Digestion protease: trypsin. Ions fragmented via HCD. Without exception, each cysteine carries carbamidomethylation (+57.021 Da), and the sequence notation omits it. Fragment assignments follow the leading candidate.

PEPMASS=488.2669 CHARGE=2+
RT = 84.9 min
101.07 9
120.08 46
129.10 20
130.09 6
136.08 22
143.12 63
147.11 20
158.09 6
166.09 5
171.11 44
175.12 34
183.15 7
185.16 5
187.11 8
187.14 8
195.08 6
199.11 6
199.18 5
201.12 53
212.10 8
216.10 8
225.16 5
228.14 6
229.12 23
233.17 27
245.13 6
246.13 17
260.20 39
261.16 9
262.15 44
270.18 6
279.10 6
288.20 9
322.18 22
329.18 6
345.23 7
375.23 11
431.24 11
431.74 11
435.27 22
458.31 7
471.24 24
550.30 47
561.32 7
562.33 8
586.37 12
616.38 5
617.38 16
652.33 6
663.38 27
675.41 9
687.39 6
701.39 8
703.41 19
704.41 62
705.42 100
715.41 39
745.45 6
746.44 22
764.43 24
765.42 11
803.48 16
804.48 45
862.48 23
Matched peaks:
175.12  y1
288.20  y2
435.27  y3
550.30  y4
663.38  y5
764.43  y6
431.24  y7^2+
212.10  b2
158.09  y1-NH3
195.08  b2-NH3
120.08  imm F
Interpretation: NPTIDFLR - 0.99
Elemental formula: C44H70N12O13
Monoisotopic mass: 974.5185 Da
Mass error: +0.7 ppm
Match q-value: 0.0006
Observed mass: 974.519 Da
Order not fixed by the main ion series: none